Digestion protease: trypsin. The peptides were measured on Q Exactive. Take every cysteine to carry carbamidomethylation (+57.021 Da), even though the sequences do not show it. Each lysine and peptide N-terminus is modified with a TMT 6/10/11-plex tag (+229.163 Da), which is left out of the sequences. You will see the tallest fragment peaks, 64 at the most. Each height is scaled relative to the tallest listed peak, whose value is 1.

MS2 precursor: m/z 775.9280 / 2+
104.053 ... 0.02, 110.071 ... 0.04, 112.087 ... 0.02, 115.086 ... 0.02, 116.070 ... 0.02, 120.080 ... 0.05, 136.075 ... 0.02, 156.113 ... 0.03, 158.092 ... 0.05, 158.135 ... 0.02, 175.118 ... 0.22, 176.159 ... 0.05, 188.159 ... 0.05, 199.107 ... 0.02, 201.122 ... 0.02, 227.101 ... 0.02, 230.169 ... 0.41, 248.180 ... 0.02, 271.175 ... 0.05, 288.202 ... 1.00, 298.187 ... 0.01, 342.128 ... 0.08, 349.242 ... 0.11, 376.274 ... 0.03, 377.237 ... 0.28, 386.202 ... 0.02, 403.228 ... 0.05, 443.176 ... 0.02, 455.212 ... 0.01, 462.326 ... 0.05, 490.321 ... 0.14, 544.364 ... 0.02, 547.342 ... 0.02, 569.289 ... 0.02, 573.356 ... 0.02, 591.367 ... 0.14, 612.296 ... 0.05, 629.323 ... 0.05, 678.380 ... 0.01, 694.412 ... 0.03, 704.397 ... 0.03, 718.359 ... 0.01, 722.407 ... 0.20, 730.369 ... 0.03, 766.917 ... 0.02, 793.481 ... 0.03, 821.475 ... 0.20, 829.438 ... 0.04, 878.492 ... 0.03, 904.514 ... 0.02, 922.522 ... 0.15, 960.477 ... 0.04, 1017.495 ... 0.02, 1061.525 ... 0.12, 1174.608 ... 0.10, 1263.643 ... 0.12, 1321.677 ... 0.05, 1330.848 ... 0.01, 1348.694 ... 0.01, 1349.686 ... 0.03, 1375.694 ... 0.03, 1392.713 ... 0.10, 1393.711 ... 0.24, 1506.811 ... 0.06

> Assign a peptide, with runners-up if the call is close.
FITMVTPEDLR (very high, 99%)

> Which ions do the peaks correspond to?
104.053 (imm M), 112.087 (imm R-NH3), 120.080 (imm F), 158.092 (y1-NH3), 175.118 (y1), 199.107 (int(TP)), 201.122 (int(VT)), 227.101 (int(PE)), 230.169 (intact tag), 271.175 (y2-NH3), 288.202 (y2), 342.128 (int(PED)), 349.242 (a1), 377.237 (b1), 386.202 (y3-NH3), 403.228 (y3), 443.176 (int(TPED)), 455.212 (int(PEDL)), 462.326 (a2), 490.321 (b2), 573.356 (b3-H2O), 591.367 (b3), 612.296 (y5-NH3), 629.323 (y5), 694.412 (a4), 704.397 (b4-H2O), 722.407 (b4), 730.369 (y6), 766.917 (precursor-H2O^2+), 793.481 (a5), 821.475 (b5), 829.438 (y7), 904.514 (b6-H2O), 922.522 (b6), 960.477 (y8), 1061.525 (y9), 1174.608 (y10), 1263.643 (b9)

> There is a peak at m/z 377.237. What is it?
What appears at m/z 377.237 is b1, namely the first residue (F), charge 1+.